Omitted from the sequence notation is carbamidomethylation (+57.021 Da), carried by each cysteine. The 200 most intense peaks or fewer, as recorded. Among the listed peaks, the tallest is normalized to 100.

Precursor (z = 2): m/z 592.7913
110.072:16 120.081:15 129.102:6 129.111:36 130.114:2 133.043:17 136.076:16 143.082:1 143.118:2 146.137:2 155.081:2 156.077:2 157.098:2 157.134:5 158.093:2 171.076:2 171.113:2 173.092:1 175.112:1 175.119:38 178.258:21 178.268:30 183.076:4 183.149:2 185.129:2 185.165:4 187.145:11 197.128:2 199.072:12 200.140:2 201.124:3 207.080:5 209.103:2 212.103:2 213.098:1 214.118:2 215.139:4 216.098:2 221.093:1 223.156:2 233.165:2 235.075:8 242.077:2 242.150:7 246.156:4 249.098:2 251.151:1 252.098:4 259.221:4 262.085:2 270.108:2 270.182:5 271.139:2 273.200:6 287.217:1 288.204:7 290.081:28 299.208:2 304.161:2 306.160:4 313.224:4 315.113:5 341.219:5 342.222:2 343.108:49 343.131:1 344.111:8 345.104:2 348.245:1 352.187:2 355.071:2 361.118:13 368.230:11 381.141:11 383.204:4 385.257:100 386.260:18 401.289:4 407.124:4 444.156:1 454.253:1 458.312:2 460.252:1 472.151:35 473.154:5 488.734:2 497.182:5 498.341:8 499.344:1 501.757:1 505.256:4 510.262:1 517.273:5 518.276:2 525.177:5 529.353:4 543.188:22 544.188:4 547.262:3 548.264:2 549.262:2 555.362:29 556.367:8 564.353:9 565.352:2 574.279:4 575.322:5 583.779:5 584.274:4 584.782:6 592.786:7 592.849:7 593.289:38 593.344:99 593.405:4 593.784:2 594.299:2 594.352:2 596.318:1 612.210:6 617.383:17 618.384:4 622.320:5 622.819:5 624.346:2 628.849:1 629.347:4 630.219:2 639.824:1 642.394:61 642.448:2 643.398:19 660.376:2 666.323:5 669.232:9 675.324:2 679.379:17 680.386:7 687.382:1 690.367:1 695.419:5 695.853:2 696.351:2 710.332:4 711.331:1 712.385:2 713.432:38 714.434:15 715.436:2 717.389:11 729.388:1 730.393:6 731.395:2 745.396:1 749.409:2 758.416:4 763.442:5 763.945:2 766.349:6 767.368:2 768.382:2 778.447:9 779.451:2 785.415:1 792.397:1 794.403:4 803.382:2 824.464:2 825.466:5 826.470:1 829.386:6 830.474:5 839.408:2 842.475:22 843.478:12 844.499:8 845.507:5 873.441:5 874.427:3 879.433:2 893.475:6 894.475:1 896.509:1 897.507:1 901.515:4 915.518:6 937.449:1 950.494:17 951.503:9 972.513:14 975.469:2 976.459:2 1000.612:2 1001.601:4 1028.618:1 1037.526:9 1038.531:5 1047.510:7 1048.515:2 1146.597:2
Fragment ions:
- y1 +R, 175.12
- y2 +L, 288.20
- y3 +P, 385.26
- y4 +I, 498.34
- y5 +G, 555.36
- y6 +S, 642.39
- y7 +A, 713.43
- y8 +E, 842.48
- y9²⁺ +C, 501.76
- b2 +(-17.03)-QA, 183.08
- b3 +C, 343.11
- b4 +E, 472.15
- b5 +A, 543.19
- b6 +S, 630.22
- y1-NH3, 158.09
- y3-NH3, 368.23
- y7-H2O, 695.42
- y8-H2O, 824.46
- b5-H2O, 525.18
- b6-H2O, 612.21
- b7-H2O, 669.23
- a2, 155.08
- a3, 315.11
- a4, 444.16
- precursor-NH3²⁺, 584.27
- int(GI-CO), 143.12
- int(GI), 171.11
- int(ASG), 216.10
- int(CE-CO), 262.09
- int(CE), 290.08
- int(ACE), 361.12
- imm C(cam), 133.04
- b3+i, 344.11
- y3+i, 386.26
- b4+i, 473.15
- y4+i, 499.34
- b5+i, 544.19
- y5+i, 556.37
- y6+i, 643.40
- y7+i, 714.43
- y7+2i, 715.44
- y8+i, 843.48
Ranking:
* (-17.03)-QACEASGIPLR | 0.99
Precursor error: +2.1 ppm; Bonds covered: 9 of 10; Protein: S-formylglutathione hydrolase (RHE_PF00401, Q2JYP5); Protein positions: 237-247; Species: Rhizobium etli

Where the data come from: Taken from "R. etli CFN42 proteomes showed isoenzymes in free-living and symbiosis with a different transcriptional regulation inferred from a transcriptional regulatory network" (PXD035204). Sample source (organism): Rhizobium etli CFN 42. The sample: strain: CFN42; material: free-living cells; setting: free-living culture; time: 6 h growth; medium: minimal medium with ammonium chloride and succinate. Digestion was done with trypsin. Tandem mass spectra were obtained on LTQ by means of HCD fragmentation.